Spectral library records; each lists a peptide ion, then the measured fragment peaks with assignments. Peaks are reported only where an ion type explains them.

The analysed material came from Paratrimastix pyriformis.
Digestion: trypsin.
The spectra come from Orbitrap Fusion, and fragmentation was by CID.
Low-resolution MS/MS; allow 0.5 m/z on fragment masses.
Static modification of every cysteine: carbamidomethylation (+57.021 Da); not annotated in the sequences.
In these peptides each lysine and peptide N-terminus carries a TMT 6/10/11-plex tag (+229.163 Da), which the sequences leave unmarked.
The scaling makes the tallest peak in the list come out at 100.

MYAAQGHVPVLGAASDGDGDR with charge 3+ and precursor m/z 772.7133
BEGIN PEAKS
Peak: 347.21 / 4.8 <y3>
Peak: 494.96 / 100.0 <b7++>
Peak: 519.23 / 7.2 <y5>
Peak: 544.47 / 90.1 <b8++>
Peak: 615.48 / 14.7 <y13++>
Peak: 664.93 / 3.2 <y14++>
Peak: 666.37 / 3.3 <b4>
Peak: 699.17 / 16.5 <b11++>
Peak: 721.22 / 3.6 <y7>
Peak: 792.29 / 4.3 <y8>
Peak: 794.43 / 8.7 <b5>
Peak: 795.40 / 3.5 <b5 isotope>
Peak: 798.74 / 4.4 <b14++>
Peak: 851.45 / 19.1 <b6>
Peak: 852.59 / 8.9 <b6 isotope>
Peak: 863.35 / 2.4 <y9>
Peak: 899.37 / 4.0 <b16++>
Peak: 920.44 / 14.1 <y10>
Peak: 921.46 / 6.0 <y10 isotope>
Peak: 985.93 / 9.7 <b18++>
Peak: 988.38 / 5.2 <b7>
Peak: 989.47 / 3.5 <b7 isotope>
Peak: 1033.37 / 5.3 <y11>
Peak: 1087.55 / 9.8 <b8>
Peak: 1229.66 / 60.3 <y13>
Peak: 1230.62 / 46.9 <y13 isotope>
Peak: 1328.75 / 2.6 <y14>
END PEAKS
Chance of being right: 99%

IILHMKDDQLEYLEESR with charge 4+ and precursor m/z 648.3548
BEGIN PEAKS
Peak: 262.26 / 8.1 <y2>
Peak: 353.77 / 5.7 <b4++>
Peak: 391.23 / 4.1 <y3>
Peak: 475.82 / 47.0 <b8+++>
Peak: 518.57 / 49.4 <b9+++>
Peak: 520.19 / 18.6 <y4>
Peak: 521.22 / 4.6 <y4 isotope>
Peak: 556.22 / 36.8 <b10+++>
Peak: 569.38 / 8.0 <b3>
Peak: 570.43 / 3.8 <b3 isotope>
Peak: 599.25 / 100.0 <b11+++>
Peak: 633.28 / 16.3 <y5>
Peak: 634.45 / 5.8 <y5 isotope>
Peak: 653.65 / 11.2 <b12+++>
Peak: 691.35 / 10.8 <b13+++>
Peak: 713.18 / 15.8 <b8++>
Peak: 734.28 / 10.7 <b14+++>
Peak: 777.43 / 25.6 <b9++ or b15+++>
Peak: 796.40 / 23.3 <y6>
Peak: 797.42 / 8.2 <y6 isotope>
Peak: 877.64 / 4.5 <y12++>
Peak: 925.45 / 11.6 <y7>
Peak: 1038.58 / 3.9 <y8>
END PEAKS
Chance of being right: 99%

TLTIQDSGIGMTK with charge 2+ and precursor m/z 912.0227
BEGIN PEAKS
Peak: 331.24 / 14.8 <b1>
Peak: 376.32 / 14.1 <y1>
Peak: 444.34 / 18.5 <b2>
Peak: 477.41 / 18.5 <y2>
Peak: 527.42 / 11.5 <b3-H2O>
Peak: 545.34 / 36.2 <b3>
Peak: 608.34 / 9.8 <y3>
Peak: 640.47 / 14.4 <b4-H2O>
Peak: 658.50 / 28.7 <b4>
Peak: 665.36 / 54.1 <y4>
Peak: 778.46 / 10.8 <y5>
Peak: 786.59 / 26.5 <b5>
Peak: 835.43 / 21.6 <y6>
Peak: 901.57 / 88.6 <b6>
Peak: 903.12 / 69.5 <parent-H2O++>
Peak: 904.74 / 6.3 <y7-H2O>
Peak: 922.68 / 100.0 <y7>
Peak: 988.78 / 14.0 <b7>
Peak: 1037.72 / 37.1 <y8>
Peak: 1045.72 / 17.4 <b8>
Peak: 1148.61 / 14.1 <y9-NH3>
Peak: 1158.88 / 33.4 <b9>
Peak: 1165.70 / 43.5 <y9>
Peak: 1215.83 / 10.7 <b10>
Peak: 1278.81 / 27.5 <y10>
Peak: 1346.97 / 12.1 <b11>
Peak: 1379.88 / 28.1 <y11>
Peak: 1447.81 / 9.1 <b12>
Peak: 1492.89 / 18.1 <y12>
END PEAKS
Chance of being right: 99%